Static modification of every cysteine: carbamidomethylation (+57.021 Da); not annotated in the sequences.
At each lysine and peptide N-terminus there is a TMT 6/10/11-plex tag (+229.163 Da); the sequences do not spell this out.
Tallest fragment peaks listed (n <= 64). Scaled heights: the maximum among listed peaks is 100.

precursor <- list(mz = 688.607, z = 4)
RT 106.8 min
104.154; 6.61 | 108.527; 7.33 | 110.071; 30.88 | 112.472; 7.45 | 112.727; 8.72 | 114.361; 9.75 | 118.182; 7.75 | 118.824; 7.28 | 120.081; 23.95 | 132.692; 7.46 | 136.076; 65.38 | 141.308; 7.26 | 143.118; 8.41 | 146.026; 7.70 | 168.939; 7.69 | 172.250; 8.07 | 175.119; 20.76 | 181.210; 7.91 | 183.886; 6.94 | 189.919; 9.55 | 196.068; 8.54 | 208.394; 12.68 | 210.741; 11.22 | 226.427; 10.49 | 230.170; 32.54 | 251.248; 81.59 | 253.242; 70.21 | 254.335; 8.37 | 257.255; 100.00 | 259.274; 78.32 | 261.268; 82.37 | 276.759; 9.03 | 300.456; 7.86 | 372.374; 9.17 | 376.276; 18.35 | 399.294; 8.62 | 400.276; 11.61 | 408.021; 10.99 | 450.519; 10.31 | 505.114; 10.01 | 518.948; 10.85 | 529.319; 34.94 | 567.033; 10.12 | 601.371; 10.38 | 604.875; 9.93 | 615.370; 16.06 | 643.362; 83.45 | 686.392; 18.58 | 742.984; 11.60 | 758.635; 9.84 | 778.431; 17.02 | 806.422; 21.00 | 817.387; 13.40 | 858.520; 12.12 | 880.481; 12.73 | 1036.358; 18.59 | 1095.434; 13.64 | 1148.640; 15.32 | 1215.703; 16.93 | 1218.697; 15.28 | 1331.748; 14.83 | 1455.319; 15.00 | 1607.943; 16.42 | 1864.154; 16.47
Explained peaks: 175.119: y1, 686.392: y6, 1215.703: y9, 400.276: b2, 529.319: b3, 643.362: b4, 806.422: b5, 615.370: a4, 778.431: a5, 110.071: immonium H, 120.081: immonium F, 136.076: immonium Y, 230.170: whole tag
Match: GLENYTFTDEHGKDQGINVR
Probability correct: 90%
Modified residues: only the fixed ones; Calculated mass: 2750.4030 Da; Intensity explained: 30%; Species: Mytilus galloprovincialis; Measured neutral mass: 2750.399 Da

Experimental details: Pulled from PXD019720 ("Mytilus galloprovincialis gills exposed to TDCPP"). Sample source (organism): Mytilus galloprovincialis. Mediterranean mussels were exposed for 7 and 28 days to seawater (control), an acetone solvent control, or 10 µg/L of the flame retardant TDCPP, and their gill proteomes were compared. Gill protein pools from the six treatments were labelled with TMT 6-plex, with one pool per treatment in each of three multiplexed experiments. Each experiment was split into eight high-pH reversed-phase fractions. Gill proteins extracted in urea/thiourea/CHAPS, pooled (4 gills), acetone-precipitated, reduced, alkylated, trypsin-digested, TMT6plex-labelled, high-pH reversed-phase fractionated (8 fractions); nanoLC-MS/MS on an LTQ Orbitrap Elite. Recorded for this sample: run type: fraction series; material: gills; mixed conditions: control, solvent control (acetone) and TDCPP 10 µg/L at 7 and 28 days; extract: high pH reversed-phase peptide fraction; fraction: fraction 5. Digestion enzyme: trypsin. Run on LTQ Orbitrap Elite.